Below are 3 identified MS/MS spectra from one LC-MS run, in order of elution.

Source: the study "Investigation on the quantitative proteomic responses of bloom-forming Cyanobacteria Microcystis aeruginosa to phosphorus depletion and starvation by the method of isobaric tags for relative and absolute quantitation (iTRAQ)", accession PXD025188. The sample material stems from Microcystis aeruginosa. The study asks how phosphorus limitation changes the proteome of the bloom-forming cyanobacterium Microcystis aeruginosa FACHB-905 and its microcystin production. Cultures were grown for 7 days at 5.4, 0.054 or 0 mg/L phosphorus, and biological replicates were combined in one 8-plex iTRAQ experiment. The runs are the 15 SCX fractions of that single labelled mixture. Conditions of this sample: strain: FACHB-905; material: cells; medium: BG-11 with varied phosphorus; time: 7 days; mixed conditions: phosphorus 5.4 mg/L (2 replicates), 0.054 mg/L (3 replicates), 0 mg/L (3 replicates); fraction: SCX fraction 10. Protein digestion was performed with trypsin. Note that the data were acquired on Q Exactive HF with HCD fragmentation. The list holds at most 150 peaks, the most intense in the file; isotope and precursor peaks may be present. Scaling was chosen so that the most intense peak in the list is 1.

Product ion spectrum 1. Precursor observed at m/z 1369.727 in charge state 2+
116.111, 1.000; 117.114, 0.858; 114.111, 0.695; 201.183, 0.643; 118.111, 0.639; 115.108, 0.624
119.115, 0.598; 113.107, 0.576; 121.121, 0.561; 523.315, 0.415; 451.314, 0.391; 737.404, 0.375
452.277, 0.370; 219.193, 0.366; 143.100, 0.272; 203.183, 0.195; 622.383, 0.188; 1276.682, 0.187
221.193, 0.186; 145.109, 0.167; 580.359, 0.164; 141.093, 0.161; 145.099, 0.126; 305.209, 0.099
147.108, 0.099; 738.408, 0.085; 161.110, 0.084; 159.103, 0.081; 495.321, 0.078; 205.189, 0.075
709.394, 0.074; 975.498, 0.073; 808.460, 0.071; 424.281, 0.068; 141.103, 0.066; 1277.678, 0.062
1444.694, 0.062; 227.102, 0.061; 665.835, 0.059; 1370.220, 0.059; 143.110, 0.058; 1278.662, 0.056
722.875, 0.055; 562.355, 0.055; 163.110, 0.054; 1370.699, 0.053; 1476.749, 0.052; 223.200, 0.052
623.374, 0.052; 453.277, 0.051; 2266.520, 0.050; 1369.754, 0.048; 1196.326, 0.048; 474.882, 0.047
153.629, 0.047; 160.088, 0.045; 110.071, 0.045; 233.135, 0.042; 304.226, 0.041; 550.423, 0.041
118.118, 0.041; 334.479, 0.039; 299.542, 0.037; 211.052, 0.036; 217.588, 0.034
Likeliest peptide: [iTRAQ8plex]-FAVDTHGTQSLPELEVEEK[iTRAQ8plex] as its M+1 isotope - high
Chemical formula: C107[13C]14H193N29[15N]2O40
Explained intensity: 71%
Protein match: Protein translocase subunit SecA (secA, B0JLJ4)
Observed mass: 2737.439 Da (M+1 peak)
Residues whose order the peaks leave open: T5-H6, G7-L11, P12-E15
Peaks accounted for:
116.111: tag reporter
117.114: tag reporter
114.111: tag reporter
118.111: tag reporter
115.108: tag reporter
119.115: tag reporter
113.107: tag reporter
121.121: tag reporter
523.315: b2
451.314: y1
737.404: b4
452.277: b1
622.383: b3
1276.682: y8
580.359: y2
305.209: tag ion
738.408: b4 iso1
495.321: a2
709.394: y3
975.498: b6
808.460: y4
424.281: a1
1277.678: y8 iso1
227.102: internal PE
665.835: b10-H2O++
722.875: b11-NH3++
562.355: y2-H2O
453.277: b1 iso1
110.071: imm. H
118.118: tag reporter

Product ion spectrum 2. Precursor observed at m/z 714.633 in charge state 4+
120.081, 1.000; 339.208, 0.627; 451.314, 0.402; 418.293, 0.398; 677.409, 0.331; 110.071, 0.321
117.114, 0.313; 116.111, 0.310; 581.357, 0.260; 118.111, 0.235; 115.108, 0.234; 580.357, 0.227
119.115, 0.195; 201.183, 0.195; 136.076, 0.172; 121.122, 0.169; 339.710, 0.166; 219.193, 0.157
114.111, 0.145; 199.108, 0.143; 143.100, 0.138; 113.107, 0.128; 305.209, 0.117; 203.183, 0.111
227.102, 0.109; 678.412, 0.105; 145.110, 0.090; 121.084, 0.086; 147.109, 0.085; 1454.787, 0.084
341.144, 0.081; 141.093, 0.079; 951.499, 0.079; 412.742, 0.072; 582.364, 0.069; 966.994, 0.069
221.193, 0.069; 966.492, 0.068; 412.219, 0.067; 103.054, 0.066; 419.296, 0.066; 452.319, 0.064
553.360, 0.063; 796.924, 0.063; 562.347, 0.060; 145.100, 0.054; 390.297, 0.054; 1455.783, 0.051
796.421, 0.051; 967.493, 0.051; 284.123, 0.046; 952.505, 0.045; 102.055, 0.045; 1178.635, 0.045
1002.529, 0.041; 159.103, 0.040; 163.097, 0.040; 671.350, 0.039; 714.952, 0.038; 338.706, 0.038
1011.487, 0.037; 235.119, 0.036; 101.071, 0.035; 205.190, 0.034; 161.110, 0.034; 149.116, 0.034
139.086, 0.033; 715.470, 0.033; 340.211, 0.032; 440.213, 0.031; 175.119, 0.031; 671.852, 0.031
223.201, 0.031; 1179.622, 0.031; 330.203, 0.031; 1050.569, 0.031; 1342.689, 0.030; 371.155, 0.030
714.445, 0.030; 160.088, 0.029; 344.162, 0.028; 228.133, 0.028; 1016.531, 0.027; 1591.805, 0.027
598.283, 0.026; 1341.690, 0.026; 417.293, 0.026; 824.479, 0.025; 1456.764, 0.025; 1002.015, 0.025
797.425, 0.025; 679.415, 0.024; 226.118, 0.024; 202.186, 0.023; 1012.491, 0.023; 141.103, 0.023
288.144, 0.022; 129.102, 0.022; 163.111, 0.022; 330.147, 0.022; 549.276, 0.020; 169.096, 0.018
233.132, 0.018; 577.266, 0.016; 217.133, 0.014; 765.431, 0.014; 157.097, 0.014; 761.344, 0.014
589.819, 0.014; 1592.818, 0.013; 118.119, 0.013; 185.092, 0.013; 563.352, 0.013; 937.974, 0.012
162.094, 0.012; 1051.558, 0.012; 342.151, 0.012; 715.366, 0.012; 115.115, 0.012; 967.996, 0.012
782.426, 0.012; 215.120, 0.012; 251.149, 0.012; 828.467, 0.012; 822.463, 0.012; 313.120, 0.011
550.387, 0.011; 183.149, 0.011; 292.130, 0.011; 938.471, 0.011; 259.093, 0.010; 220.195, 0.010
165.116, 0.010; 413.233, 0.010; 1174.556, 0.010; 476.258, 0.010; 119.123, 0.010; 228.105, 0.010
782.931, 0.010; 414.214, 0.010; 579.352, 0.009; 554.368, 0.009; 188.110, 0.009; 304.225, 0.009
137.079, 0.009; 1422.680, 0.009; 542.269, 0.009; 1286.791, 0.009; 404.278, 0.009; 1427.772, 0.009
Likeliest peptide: [iTRAQ8plex]-IYPSGEVQYLHPADGVFPEK[iTRAQ8plex] as its M+1 isotope - high
Chemical formula: C119[13C]14H200N30[15N]2O37
Explained intensity: 67%
Protein match: Photosystem I reaction center subunit II (psaD, B0JH00)
Observed mass: 2854.503 Da (M+1 peak)
Residues whose order the peaks leave open: P3-S4, P12-D14
Peaks accounted for:
339.208: y3++
451.314: y1
418.293: b1
677.409: y3
110.071: imm. H
117.114: tag reporter
116.111: tag reporter
581.357: b2
118.111: tag reporter
115.108: tag reporter
580.357: y2
119.115: tag reporter
136.076: imm. Y
121.122: tag reporter
339.710: y3++ iso1
114.111: tag reporter
199.108: internal PE-CO
113.107: tag reporter
305.209: tag ion
227.102: internal PE
678.412: y3 iso1
1454.787: b10
341.144: internal PADG
951.499: b6
412.742: y4++
582.364: b2 iso1
966.994: b15++ iso1
966.492: b15++
419.296: b1 iso1
452.319: y1 iso1
553.360: a2
796.924: b11++ iso1
562.347: y2-H2O
390.297: a1
1455.783: b10 iso1
796.421: b11++
967.493: b15++ iso2
284.123: internal PAD
952.505: b6 iso1
102.055: imm. E
1178.635: b8
235.119: internal HP
101.071: imm. Q
340.211: y3++ iso2
440.213: internal PADGV
330.203: y3-H2O++
1050.569: b7
1342.689: b9 iso1
371.155: internal PSGE
228.133: internal VQ
598.283: internal PSGEVQ
1341.690: b9
824.479: y4
797.425: b11++ iso2
679.415: y3 iso2
141.103: internal PA-CO
129.102: internal GV-CO
169.096: internal PA
765.431: b4
157.097: internal GV
118.119: tag reporter
185.092: internal PS
563.352: y2-H2O iso1
937.974: b14++
342.151: internal PADG iso1
115.115: tag reporter
967.996: b15++ iso3
251.149: internal LH
822.463: b5
292.130: internal QY
938.471: b14++ iso1
119.123: tag reporter
228.105: internal PE iso1
414.214: internal YLH
554.368: a2 iso1
137.079: imm. Y iso1
542.269: internal QYLH

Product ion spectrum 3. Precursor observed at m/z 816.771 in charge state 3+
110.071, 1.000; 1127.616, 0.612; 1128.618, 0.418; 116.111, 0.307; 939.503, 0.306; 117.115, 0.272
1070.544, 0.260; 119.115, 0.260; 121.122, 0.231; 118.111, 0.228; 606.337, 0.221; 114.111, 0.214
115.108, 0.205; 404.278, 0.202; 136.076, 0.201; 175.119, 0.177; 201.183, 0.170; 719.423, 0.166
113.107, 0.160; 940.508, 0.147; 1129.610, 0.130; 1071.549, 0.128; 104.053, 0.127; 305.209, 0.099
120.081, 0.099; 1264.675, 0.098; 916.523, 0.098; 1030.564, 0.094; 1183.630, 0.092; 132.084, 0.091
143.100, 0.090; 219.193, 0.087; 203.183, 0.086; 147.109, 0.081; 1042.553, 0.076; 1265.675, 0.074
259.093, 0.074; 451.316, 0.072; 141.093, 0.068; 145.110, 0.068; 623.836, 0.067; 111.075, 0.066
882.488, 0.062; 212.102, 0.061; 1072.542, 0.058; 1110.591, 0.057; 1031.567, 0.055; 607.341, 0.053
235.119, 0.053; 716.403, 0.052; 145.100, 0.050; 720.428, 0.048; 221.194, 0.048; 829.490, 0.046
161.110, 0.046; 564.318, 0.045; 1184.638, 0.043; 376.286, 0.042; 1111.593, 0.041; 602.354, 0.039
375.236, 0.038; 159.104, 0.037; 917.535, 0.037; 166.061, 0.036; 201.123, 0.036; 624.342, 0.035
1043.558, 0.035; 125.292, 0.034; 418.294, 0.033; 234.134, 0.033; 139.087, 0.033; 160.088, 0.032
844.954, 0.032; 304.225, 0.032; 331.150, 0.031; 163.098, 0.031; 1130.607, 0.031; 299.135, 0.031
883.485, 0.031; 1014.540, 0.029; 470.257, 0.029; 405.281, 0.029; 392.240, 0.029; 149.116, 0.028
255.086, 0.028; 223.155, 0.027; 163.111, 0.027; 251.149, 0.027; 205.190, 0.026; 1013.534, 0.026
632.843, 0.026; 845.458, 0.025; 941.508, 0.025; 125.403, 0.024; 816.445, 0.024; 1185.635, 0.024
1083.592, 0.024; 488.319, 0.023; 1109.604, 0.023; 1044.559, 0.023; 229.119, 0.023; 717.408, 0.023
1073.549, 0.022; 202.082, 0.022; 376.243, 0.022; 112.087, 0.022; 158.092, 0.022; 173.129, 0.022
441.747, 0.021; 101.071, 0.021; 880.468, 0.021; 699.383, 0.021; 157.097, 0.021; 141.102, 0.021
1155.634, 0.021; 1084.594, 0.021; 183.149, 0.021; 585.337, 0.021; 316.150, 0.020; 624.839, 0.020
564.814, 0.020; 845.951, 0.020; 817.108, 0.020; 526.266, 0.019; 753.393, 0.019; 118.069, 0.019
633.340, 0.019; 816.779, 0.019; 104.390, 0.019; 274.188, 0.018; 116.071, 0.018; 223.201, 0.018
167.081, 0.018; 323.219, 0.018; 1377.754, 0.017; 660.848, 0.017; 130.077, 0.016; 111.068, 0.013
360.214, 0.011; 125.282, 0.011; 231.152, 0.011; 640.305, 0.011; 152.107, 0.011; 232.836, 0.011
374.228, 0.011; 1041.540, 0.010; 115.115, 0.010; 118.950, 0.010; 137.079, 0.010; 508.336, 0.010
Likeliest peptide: [iTRAQ8plex]-VSDLYGMIHPNSLNNLTVR as its M+1 isotope - high
Chemical formula: C100[13C]7H175N30[15N]O32S
Explained intensity: 75%
Protein match: Peroxiredoxin (MAE_36510, B0JNP3)
Observed mass: 2447.291 Da (M+1 peak)
Residues whose order the peaks leave open: S2-D3
Peaks accounted for:
110.071: imm. H
1127.616: y10
1128.618: y10 iso1
116.111: tag reporter
939.503: b6
117.115: tag reporter
1070.544: b7
119.115: tag reporter
121.122: tag reporter
118.111: tag reporter
606.337: b3
114.111: tag reporter
115.108: tag reporter
404.278: b1
136.076: imm. Y
175.119: y1
719.423: b4
113.107: tag reporter
940.508: b6 iso1
1071.549: b7 iso1
104.053: imm. M
1264.675: y11
916.523: y8
1030.564: y9
1183.630: b8
1042.553: a7
1265.675: y11 iso1
623.836: y11-H2O++
111.075: imm. H iso1
882.488: b5
212.102: internal PN
1110.591: y10-NH3
1031.567: y9 iso1
607.341: b3 iso1
235.119: internal HP
716.403: y6
720.428: b4 iso1
829.490: y7
564.318: y10++
1184.638: b8 iso1
376.286: a1
1111.593: y10-NH3 iso1
602.354: y5
375.236: y3
201.123: internal SL
624.342: y11-H2O++ iso1
1043.558: a7 iso1
299.135: internal PNS
883.485: b5 iso1
1014.540: y9-NH3 iso1
405.281: b1 iso1
223.155: internal IH-CO
251.149: internal IH
1013.534: y9-NH3
632.843: y11++
941.508: b6 iso2
1185.635: b8 iso2
488.319: y4
1109.604: y10-H2O
1044.559: a7 iso2
229.119: internal DL
717.408: y6 iso1
202.082: internal NS
112.087: imm. R-NH3
158.092: y1-NH3
173.129: internal SL-CO
699.383: y6-NH3
1155.634: a8
585.337: y5-NH3
316.150: internal SDL
624.839: y11-H2O++ iso2
526.266: internal PNSLN
633.340: y11++ iso1
274.188: y2
1377.754: y12
660.848: b9++
640.305: internal PNSLNN
115.115: tag reporter
137.079: imm. Y iso1